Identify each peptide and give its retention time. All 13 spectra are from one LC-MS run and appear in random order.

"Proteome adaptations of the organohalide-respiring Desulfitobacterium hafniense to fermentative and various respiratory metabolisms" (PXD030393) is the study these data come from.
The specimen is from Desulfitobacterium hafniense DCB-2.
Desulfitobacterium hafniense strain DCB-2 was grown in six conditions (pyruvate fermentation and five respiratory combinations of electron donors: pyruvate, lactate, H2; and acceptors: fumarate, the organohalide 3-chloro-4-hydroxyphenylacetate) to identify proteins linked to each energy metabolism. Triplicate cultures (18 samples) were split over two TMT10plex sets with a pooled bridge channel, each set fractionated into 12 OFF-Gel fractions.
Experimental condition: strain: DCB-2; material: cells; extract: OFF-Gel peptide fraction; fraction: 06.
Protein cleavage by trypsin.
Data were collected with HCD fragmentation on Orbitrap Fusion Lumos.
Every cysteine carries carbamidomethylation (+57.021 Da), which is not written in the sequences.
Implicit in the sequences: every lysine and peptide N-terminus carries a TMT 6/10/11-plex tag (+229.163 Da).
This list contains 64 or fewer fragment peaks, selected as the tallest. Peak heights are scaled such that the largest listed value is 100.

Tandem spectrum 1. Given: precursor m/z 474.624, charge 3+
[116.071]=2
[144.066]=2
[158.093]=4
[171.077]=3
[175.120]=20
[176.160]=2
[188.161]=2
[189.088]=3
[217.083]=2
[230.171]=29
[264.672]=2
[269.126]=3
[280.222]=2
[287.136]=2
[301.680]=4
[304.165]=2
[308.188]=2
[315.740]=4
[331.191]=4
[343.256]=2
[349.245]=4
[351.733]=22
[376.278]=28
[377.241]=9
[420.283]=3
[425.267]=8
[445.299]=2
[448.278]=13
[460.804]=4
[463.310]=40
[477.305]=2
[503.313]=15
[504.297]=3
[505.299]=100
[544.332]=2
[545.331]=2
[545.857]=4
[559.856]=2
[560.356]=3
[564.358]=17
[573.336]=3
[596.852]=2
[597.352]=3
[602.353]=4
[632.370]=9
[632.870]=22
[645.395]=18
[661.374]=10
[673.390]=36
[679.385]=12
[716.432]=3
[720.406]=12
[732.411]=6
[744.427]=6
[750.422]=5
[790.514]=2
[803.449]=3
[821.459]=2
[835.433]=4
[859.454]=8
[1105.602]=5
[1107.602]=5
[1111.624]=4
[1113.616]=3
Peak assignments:
m/z 175.120: y1
m/z 304.165: y2
m/z 573.336: y5
m/z 720.406: y6
m/z 835.433: y7
m/z 351.733: b2^2
m/z 425.267: b3^2
m/z 503.313: b5^2
m/z 559.856: b6^2
m/z 158.093: y1-17
m/z 287.136: y2-17
m/z 230.171: whole tag
Putative peptide: KDFVGIER
How sure: 0.99
Retention time: 71.9 min

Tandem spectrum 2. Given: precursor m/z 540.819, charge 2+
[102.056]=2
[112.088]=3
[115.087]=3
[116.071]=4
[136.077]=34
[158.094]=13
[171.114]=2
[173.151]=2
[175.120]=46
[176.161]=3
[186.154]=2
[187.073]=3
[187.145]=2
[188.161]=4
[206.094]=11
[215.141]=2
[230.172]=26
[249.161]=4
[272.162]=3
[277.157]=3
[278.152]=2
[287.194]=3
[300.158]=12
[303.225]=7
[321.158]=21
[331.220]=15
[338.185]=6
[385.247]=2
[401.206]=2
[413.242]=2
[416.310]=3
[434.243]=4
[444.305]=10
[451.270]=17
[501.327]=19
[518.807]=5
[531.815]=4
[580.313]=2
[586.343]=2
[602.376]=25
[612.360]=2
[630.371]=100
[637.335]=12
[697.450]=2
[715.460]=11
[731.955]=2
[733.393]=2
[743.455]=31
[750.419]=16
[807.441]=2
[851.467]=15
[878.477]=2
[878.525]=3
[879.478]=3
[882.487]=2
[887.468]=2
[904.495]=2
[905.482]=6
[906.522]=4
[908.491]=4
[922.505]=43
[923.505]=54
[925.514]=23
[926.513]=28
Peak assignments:
m/z 175.120: y1
m/z 338.185: y2
m/z 451.270: y3
m/z 580.313: y4
m/z 637.335: y5
m/z 750.419: y6
m/z 331.220: b1
m/z 444.305: b2
m/z 501.327: b3
m/z 630.371: b4
m/z 743.455: b5
m/z 906.522: b6
m/z 158.094: y1-17
m/z 321.158: y2-17
m/z 434.243: y3-17
m/z 733.393: y6-17
m/z 612.360: b4-18
m/z 303.225: a1
m/z 416.310: a2
m/z 602.376: a4
m/z 715.460: a5
m/z 878.525: a6
m/z 531.815: precursor-18^2
m/z 171.114: int. LG
m/z 187.073: int. GE
m/z 249.161: int. IY-28
m/z 277.157: int. IY
m/z 300.158: int. LGE
m/z 413.242: int. LGEI
m/z 102.056: immonium E
m/z 112.088: immonium R-17
m/z 136.077: immonium Y
m/z 230.172: whole tag
Putative peptide: TLGEIYR
How sure: 0.99
Retention time: 73.3 min

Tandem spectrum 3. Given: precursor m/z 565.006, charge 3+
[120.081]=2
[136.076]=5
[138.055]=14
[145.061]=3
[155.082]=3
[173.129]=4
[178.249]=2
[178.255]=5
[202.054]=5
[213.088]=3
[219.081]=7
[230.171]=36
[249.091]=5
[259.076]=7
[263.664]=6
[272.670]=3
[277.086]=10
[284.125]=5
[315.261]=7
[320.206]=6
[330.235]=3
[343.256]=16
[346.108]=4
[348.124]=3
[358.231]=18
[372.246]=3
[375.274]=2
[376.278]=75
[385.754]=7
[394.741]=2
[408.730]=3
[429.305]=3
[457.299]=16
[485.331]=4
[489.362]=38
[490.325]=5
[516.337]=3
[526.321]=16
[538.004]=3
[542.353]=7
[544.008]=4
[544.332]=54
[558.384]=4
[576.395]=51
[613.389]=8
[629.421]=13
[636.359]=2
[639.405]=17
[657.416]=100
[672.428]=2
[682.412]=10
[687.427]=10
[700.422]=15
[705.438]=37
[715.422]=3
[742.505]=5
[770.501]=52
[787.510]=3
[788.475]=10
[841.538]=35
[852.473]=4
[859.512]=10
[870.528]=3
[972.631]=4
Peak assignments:
m/z 376.278: y1
m/z 489.362: y2
m/z 576.395: y3
m/z 705.438: y4
m/z 852.473: y5
m/z 358.231: b1
m/z 457.299: b2
m/z 544.332: b3
m/z 657.416: b4
m/z 770.501: b5
m/z 841.538: b6
m/z 558.384: y3-18
m/z 687.427: y4-18
m/z 788.475: y5-64
m/z 859.512: y6-64
m/z 526.321: b3-18
m/z 639.405: b4-18
m/z 330.235: a1
m/z 429.305: a2
m/z 516.337: a3
m/z 629.421: a4
m/z 742.505: a5
m/z 219.081: int. AM(+15.99)
m/z 249.091: int. M(+15.99)E-28
m/z 259.076: int. M(+15.99)E-18
m/z 277.086: int. M(+15.99)E
m/z 348.124: int. AM(+15.99)E
m/z 230.171: whole tag
Putative peptide: QVSLLAM(+15.99)ESIK
How sure: 0.99
Retention time: 91.0 min

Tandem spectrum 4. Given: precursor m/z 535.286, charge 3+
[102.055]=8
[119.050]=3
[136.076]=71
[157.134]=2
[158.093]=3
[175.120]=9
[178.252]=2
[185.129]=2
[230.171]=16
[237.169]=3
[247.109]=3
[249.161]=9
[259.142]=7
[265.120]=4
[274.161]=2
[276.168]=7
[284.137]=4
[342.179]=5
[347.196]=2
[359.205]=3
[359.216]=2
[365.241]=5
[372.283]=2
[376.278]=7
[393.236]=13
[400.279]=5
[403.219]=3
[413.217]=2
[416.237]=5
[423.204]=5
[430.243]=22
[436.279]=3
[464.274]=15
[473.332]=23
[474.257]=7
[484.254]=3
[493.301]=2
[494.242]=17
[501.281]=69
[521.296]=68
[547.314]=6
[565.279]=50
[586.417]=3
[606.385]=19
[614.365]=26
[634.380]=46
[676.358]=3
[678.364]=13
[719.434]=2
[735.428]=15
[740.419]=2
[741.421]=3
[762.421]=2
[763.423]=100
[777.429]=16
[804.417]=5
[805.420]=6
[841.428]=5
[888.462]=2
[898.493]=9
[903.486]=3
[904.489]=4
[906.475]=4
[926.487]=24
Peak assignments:
m/z 175.120: y1
m/z 276.168: y2
m/z 423.204: y3
m/z 494.242: y4
m/z 565.279: y5
m/z 678.364: y6
m/z 841.428: y7
m/z 393.236: b1
m/z 464.274: b2
m/z 521.296: b3
m/z 634.380: b4
m/z 763.423: b5
m/z 926.487: b6
m/z 158.093: y1-17
m/z 259.142: y2-17
m/z 359.205: y3-64
m/z 430.243: y4-64
m/z 501.281: y5-64
m/z 614.365: y6-64
m/z 777.429: y7-64
m/z 906.475: y8-64
m/z 365.241: a1
m/z 436.279: a2
m/z 493.301: a3
m/z 606.385: a4
m/z 735.428: a5
m/z 898.493: a6
m/z 157.134: int. IA-28
m/z 185.129: int. IA
m/z 102.055: immonium E
m/z 136.076: immonium Y
m/z 230.171: whole tag
Putative peptide: YAGIEYIAAM(+15.99)TR
How sure: 0.99
Another precursor seems to contribute: GIM(+15.99)EQVILPK (3+, m/z 534.66): y1 376.278, b2 400.279, y2 473.332, b3 547.314, y3 586.417, b4 676.358, b5 804.417, b6 903.486
Retention time: 89.4 min

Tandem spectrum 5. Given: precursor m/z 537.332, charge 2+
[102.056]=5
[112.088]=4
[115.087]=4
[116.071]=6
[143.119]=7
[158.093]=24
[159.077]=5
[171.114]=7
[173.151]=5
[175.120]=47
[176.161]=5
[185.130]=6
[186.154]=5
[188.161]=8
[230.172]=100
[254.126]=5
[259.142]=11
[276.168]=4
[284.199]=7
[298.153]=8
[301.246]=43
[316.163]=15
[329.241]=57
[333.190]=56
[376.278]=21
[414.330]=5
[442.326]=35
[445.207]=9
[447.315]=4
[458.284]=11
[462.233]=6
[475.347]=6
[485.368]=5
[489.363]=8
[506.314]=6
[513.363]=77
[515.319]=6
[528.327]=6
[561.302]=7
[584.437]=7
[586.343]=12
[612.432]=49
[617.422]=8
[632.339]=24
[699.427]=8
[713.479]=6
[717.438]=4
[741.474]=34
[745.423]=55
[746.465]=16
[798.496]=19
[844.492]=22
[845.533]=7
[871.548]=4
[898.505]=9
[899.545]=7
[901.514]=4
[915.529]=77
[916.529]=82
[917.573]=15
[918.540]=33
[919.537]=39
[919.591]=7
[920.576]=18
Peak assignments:
m/z 175.120: y1
m/z 276.168: y2
m/z 333.190: y3
m/z 462.233: y4
m/z 561.302: y5
m/z 632.339: y6
m/z 745.423: y7
m/z 329.241: b1
m/z 442.326: b2
m/z 513.363: b3
m/z 612.432: b4
m/z 741.474: b5
m/z 798.496: b6
m/z 899.545: b7
m/z 158.093: y1-17
m/z 259.142: y2-17
m/z 316.163: y3-17
m/z 445.207: y4-17
m/z 301.246: a1
m/z 414.330: a2
m/z 485.368: a3
m/z 584.437: a4
m/z 713.479: a5
m/z 871.548: a7
m/z 528.327: precursor-18^2
m/z 143.119: int. AV-28
m/z 159.077: int. GT
m/z 171.114: int. AV
m/z 185.130: int. IA
m/z 284.199: int. IAV
m/z 102.056: immonium E
m/z 112.088: immonium R-17
m/z 230.172: whole tag
Putative peptide: VIAVEGTR
How sure: 0.99
Retention time: 68.2 min

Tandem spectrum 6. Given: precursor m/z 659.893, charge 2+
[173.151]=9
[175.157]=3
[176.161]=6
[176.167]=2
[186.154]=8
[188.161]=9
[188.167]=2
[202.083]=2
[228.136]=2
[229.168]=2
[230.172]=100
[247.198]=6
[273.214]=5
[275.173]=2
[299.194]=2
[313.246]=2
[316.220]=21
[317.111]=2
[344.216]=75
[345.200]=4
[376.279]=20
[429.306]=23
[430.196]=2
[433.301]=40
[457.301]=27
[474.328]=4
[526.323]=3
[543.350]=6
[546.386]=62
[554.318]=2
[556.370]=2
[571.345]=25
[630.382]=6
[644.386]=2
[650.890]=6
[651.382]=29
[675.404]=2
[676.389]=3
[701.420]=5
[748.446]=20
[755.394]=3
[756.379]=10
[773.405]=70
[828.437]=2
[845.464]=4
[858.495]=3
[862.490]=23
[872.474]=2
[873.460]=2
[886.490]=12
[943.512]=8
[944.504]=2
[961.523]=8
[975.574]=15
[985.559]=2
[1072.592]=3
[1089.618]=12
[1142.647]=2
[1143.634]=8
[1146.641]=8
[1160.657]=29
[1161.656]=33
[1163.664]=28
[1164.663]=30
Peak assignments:
m/z 376.279: y1
m/z 433.301: y2
m/z 546.386: y3
m/z 748.446: y5
m/z 862.490: y6
m/z 975.574: y7
m/z 344.216: b1
m/z 457.301: b2
m/z 571.345: b3
m/z 773.405: b5
m/z 886.490: b6
m/z 943.512: b7
m/z 644.386: y4-17
m/z 845.464: y6-17
m/z 554.318: b3-17
m/z 755.394: b5-18
m/z 756.379: b5-17
m/z 316.220: a1
m/z 429.306: a2
m/z 543.350: a3
m/z 858.495: a6
m/z 650.890: precursor-18^2
m/z 651.382: precursor-17^2
m/z 202.083: int. NS
m/z 228.136: int. LN
m/z 317.111: int. NSD
m/z 430.196: int. LNSD
m/z 230.172: whole tag
Putative peptide: NLNSDLGK
How sure: 0.99
Retention time: 70.6 min

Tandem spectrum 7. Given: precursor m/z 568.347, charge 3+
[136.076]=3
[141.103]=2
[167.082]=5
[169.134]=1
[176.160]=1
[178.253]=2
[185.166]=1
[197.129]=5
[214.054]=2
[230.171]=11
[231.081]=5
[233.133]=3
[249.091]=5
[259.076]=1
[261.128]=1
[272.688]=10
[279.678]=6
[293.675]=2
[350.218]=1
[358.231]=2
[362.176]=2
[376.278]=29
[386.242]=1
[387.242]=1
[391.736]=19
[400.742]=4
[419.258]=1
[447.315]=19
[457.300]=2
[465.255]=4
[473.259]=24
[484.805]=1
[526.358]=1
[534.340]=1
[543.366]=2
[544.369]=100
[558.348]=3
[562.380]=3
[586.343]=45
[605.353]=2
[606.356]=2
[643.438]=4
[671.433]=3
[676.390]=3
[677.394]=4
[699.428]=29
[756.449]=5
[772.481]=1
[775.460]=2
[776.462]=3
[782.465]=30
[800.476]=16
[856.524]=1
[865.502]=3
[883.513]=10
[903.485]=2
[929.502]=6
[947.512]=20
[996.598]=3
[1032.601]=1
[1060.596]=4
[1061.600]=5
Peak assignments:
m/z 376.278: y1
m/z 447.315: y2
m/z 544.369: y3
m/z 272.688: y3^2
m/z 643.438: y4
m/z 358.231: b1
m/z 473.259: b2
m/z 586.343: b3
m/z 699.428: b4
m/z 800.476: b5
m/z 947.512: b6
m/z 1060.596: b7
m/z 526.358: y3-18
m/z 782.465: b5-18
m/z 883.513: b6-64
m/z 929.502: b6-18
m/z 996.598: b7-64
m/z 558.348: a3
m/z 671.433: a4
m/z 772.481: a5
m/z 1032.601: a7
m/z 169.134: int. VP-28
m/z 197.129: int. VP
m/z 231.081: int. TM(+15.99)-18
m/z 233.133: int. M(+15.99)L-28
m/z 249.091: int. TM(+15.99)
m/z 261.128: int. M(+15.99)L
m/z 362.176: int. ITM(+15.99)
m/z 230.171: whole tag
m/z 1061.600: b7 iso1
Putative peptide: QDIITM(+15.99)LVPAK
How sure: 0.99
Another precursor seems to contribute: FVEAVYTVSVK (3+, m/z 567.34): y3 562.380, b3 605.353, b4 676.390, b5 775.460
Retention time: 102.6 min

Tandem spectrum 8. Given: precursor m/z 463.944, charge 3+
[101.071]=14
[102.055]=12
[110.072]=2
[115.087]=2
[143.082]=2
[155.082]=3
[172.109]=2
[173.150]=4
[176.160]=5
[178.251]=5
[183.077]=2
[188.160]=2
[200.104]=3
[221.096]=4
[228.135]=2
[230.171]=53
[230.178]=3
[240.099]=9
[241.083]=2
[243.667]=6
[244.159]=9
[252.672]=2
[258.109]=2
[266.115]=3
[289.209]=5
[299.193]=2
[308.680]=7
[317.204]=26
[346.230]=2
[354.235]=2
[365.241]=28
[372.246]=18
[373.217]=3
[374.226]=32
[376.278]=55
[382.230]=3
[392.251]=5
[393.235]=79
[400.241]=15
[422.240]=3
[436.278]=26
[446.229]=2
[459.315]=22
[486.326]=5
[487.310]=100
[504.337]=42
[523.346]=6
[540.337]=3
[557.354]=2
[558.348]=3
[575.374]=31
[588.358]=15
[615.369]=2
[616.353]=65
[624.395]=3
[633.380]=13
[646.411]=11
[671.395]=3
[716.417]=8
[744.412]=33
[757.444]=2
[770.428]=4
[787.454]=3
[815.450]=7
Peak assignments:
m/z 376.278: y1
m/z 504.337: y2
m/z 252.672: y2^2
m/z 575.374: y3
m/z 646.411: y4
m/z 317.204: b1
m/z 374.226: b2
m/z 487.310: b3
m/z 616.353: b4
m/z 744.412: b5
m/z 815.450: b6
m/z 486.326: y2-18
m/z 244.159: y2-17^2
m/z 558.348: y3-17
m/z 757.444: y5-17
m/z 289.209: a1
m/z 346.230: a2
m/z 459.315: a3
m/z 588.358: a4
m/z 716.417: a5
m/z 787.454: a6
m/z 115.087: int. AA-28
m/z 143.082: int. AA
m/z 172.109: int. QA-28
m/z 200.104: int. QA
m/z 240.099: int. EQ-18
m/z 258.109: int. EQ
m/z 101.071: immonium Q
m/z 102.055: immonium E
m/z 230.171: whole tag
Putative peptide: SGLEQAAQK
How sure: 0.99
Retention time: 62.5 min

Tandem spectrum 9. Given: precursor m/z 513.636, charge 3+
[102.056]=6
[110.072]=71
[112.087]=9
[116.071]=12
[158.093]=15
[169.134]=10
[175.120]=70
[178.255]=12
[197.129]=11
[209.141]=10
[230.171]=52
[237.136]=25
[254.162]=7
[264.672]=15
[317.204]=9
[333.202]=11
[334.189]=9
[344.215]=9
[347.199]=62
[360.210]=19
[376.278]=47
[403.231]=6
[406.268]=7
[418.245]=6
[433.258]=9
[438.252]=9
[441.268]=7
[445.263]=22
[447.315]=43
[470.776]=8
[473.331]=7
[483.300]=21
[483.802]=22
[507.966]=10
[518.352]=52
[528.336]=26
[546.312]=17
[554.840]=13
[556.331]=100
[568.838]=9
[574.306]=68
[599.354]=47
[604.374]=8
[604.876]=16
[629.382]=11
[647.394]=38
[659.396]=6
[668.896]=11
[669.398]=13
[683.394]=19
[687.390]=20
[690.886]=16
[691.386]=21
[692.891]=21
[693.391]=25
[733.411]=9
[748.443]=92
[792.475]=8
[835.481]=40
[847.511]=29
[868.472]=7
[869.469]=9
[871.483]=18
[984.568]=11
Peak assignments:
m/z 175.120: y1
m/z 403.231: y3
m/z 599.354: y5
m/z 483.300: y8^2
m/z 317.204: b1
m/z 445.263: b2
m/z 574.306: b3
m/z 687.390: b4
m/z 470.776: b6^2
m/z 568.838: b8^2
m/z 158.093: y1-17
m/z 835.481: y7-17
m/z 418.245: y7-17^2
m/z 546.312: a3
m/z 659.396: a4
m/z 102.056: immonium E
m/z 112.087: immonium R-17
m/z 230.171: whole tag
m/z 483.802: y8^2 iso1
Putative peptide: SQEIPRPVVER
How sure: 0.99
Retention time: 63.0 min

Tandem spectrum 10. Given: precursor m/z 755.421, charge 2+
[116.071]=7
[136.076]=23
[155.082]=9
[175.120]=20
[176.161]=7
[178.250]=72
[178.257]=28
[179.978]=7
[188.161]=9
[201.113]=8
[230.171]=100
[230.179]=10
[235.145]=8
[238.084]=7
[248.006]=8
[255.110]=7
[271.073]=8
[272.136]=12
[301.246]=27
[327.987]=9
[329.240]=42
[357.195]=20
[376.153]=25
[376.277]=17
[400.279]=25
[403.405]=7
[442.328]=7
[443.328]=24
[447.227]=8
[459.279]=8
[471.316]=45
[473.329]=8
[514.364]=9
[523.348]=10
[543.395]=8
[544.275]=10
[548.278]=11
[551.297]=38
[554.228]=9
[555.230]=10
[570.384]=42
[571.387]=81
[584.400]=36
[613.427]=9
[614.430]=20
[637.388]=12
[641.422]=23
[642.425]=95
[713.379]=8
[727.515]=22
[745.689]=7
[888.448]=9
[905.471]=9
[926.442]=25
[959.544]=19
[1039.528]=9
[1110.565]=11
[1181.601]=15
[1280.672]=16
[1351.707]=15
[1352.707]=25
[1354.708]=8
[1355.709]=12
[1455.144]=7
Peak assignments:
m/z 175.120: y1
m/z 551.297: y4
m/z 926.442: y7
m/z 1039.528: y8
m/z 1110.565: y9
m/z 1181.601: y10
m/z 329.240: b1
m/z 400.279: b2
m/z 471.316: b3
m/z 584.400: b4
m/z 959.544: b7
m/z 272.136: y2-17
m/z 301.246: a1
m/z 376.153: int. PYD
m/z 136.076: immonium Y
m/z 230.171: whole tag
Putative peptide: VAALPYDVYNR
How sure: 0.99
Retention time: 88.9 min

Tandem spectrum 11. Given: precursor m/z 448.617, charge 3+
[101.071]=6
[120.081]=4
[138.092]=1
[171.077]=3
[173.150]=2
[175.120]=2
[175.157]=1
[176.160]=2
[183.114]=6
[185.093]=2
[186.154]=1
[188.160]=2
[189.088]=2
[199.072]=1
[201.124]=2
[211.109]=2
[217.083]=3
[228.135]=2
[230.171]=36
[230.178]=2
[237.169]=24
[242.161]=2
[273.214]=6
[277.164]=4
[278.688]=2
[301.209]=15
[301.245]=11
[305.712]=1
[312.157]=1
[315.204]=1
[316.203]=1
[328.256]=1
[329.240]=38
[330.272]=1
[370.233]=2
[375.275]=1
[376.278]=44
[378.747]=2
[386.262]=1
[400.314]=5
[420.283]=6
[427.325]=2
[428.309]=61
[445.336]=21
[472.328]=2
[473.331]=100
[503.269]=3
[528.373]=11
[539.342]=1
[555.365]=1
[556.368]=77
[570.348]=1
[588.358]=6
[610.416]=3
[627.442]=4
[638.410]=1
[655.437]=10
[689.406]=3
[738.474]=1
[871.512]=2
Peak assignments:
m/z 376.278: y1
m/z 473.331: y2
m/z 237.169: y2^2
m/z 588.358: y3
m/z 689.406: y4
m/z 329.240: b1
m/z 428.309: b2
m/z 556.368: b3
m/z 655.437: b4
m/z 871.512: b6
m/z 570.348: y3-18
m/z 539.342: b3-17
m/z 638.410: b4-17
m/z 738.474: b5-18
m/z 301.245: a1
m/z 400.314: a2
m/z 528.373: a3
m/z 627.442: a4
m/z 183.114: int. VT-18
m/z 189.088: int. TD-28
m/z 199.072: int. TD-18
m/z 201.124: int. VT
m/z 217.083: int. TD
m/z 228.135: int. VQ
m/z 101.071: immonium Q
m/z 230.171: whole tag
Putative peptide: VVQVTDPK
How sure: 0.99
Retention time: 73.0 min

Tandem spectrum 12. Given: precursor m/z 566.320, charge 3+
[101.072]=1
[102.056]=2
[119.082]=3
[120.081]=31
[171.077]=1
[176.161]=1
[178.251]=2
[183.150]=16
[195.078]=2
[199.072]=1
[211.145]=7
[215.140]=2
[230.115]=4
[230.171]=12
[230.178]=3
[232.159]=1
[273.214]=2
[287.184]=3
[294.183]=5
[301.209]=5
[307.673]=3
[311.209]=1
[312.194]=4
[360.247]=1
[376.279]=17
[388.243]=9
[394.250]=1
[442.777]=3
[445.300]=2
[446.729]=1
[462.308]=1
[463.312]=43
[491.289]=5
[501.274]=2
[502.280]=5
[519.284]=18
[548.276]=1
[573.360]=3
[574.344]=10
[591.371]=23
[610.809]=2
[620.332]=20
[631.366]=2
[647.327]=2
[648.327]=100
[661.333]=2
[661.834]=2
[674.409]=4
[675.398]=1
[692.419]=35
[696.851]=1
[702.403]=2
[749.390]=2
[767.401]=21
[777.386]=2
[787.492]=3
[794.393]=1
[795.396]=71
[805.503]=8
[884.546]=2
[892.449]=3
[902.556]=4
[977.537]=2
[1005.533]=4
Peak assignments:
m/z 376.279: y1
m/z 463.312: y2
m/z 232.159: y2^2
m/z 591.371: y3
m/z 692.419: y4
m/z 805.503: y5
m/z 902.556: y6
m/z 301.209: b1
m/z 388.243: b2
m/z 519.284: b3
m/z 648.327: b4
m/z 795.396: b5
m/z 892.449: b6
m/z 1005.533: b7
m/z 445.300: y2-18
m/z 573.360: y3-18
m/z 574.344: y3-17
m/z 287.184: y3-18^2
m/z 674.409: y4-18
m/z 675.398: y4-17
m/z 787.492: y5-18
m/z 394.250: y5-18^2
m/z 884.546: y6-18
m/z 442.777: y6-18^2
m/z 501.274: b3-18
m/z 777.386: b5-18
m/z 273.214: a1
m/z 360.247: a2
m/z 491.289: a3
m/z 620.332: a4
m/z 767.401: a5
m/z 977.537: a7
m/z 183.150: int. PL-28
m/z 211.145: int. PL
m/z 215.140: int. LT
m/z 230.115: int. TQ
m/z 294.183: int. PLT-18
m/z 312.194: int. PLT
m/z 101.072: immonium Q
m/z 102.056: immonium E
m/z 120.081: immonium F
m/z 230.171: whole tag
Putative peptide: ASMEFPLTQSK
How sure: 0.99
Retention time: 91.3 min

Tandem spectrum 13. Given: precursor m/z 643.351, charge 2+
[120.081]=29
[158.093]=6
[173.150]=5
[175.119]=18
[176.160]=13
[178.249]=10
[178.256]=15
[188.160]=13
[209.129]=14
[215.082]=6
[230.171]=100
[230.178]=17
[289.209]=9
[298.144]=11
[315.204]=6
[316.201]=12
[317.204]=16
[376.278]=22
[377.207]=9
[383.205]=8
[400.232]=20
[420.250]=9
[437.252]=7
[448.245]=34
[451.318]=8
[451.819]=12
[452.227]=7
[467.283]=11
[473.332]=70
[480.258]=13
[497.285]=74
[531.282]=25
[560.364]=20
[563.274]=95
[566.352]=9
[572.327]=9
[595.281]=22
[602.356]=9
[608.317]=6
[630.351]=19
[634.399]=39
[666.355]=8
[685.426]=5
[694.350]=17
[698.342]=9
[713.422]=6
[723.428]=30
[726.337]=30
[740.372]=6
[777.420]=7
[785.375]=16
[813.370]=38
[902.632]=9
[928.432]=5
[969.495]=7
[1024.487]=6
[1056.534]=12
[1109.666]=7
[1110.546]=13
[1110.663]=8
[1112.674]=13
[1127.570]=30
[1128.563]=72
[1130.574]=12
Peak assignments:
m/z 376.278: y1
m/z 473.332: y2
m/z 560.364: y3
m/z 723.428: y4
m/z 969.495: y6
m/z 317.204: b1
m/z 448.245: b2
m/z 563.274: b3
m/z 726.337: b4
m/z 813.370: b5
m/z 289.209: a1
m/z 420.250: a2
m/z 698.342: a4
m/z 785.375: a5
m/z 230.171: whole tag
Putative peptide: SMDYSPK
How sure: 0.99
Retention time: 66.1 min